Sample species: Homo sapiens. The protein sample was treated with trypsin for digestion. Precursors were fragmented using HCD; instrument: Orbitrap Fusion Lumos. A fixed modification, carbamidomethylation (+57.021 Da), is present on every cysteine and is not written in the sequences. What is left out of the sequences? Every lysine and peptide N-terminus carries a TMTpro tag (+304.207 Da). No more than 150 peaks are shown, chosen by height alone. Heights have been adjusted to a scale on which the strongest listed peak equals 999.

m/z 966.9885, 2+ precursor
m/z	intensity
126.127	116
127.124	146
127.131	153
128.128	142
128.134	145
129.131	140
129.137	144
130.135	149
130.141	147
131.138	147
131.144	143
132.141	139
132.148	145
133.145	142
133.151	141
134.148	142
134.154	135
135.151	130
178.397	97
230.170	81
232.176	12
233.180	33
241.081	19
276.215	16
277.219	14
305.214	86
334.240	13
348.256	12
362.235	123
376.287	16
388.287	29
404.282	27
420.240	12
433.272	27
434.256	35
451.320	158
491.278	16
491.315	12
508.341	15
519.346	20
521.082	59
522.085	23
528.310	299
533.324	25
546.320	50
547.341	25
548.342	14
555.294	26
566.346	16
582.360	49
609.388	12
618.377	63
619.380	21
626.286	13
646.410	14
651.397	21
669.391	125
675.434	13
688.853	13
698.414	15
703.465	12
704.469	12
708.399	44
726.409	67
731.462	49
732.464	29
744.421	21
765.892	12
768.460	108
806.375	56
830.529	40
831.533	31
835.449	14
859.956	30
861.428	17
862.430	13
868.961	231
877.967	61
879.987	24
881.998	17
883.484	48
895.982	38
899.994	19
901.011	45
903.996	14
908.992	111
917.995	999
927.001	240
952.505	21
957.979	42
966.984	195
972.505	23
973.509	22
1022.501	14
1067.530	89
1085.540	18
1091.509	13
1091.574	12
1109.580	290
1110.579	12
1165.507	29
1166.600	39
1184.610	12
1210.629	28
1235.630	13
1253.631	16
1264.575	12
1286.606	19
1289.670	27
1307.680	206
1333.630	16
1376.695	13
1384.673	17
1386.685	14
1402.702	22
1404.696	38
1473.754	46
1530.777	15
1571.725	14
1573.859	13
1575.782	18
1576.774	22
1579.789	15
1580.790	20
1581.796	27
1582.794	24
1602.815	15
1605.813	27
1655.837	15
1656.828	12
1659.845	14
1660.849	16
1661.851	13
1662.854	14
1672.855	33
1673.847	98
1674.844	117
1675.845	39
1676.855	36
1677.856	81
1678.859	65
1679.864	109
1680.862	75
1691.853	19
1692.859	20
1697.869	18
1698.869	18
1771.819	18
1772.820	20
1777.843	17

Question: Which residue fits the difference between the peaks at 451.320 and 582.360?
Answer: Gap 131.040: methionine (M), residue mass 131.040.

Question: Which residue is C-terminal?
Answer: Residue: lysine (K).

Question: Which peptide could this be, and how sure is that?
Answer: GPS[+79.9663]PTPEDVSMK (99%)

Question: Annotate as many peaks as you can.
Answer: y1 (451.320) | y2 (582.360) | y3 (669.391) | y4 (768.460) | y5 (883.484) | y7 (1109.580) | y7++ (555.294) | y8 (1210.629) | y9 (1307.680) | y11 (1571.725) | b1 (362.235) | b3 (626.286) | b8 (1165.507) | b9 (1264.575) | y7-H2O (1091.574) | y9-H2O (1289.670) | y10-H3PO4 (1376.695) | y10-H3PO4++ (688.853) | y11-H3PO4 (1473.754) | b3-H3PO4 (528.310) | b5-H3PO4 (726.409) | b5-H2O (806.375) | b7-H3PO4 (952.505) | b8-H3PO4 (1067.530) | b9-H3PO4 (1166.600) | b10-H3PO4 (1253.631) | b11-H3PO4 (1384.673) | a1 (334.240) | p-H3PO4++ (917.995) | p-H2O++ (957.979) | p++ (966.984) | cleaved tag (305.214) | reporter ion (126.127) | reporter ion (127.124) | reporter ion (127.131) | reporter ion (128.128) | reporter ion (128.134) | reporter ion (129.131) | reporter ion (129.137) | reporter ion (130.135) | reporter ion (130.141) | reporter ion (131.138) | reporter ion (131.144) | reporter ion (132.141) | reporter ion (132.148) | reporter ion (133.145) | reporter ion (133.151) | reporter ion (134.148) | reporter ion (134.154) | reporter ion (135.151) | y7 iso1 (1110.579)

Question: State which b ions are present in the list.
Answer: b1, b3, b8 and b9.

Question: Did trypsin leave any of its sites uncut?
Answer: Count: 0.

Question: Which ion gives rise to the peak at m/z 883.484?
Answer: The peak at m/z 883.484 comes from y5, that is, the last 5 residues (DVSMK), charge 1+.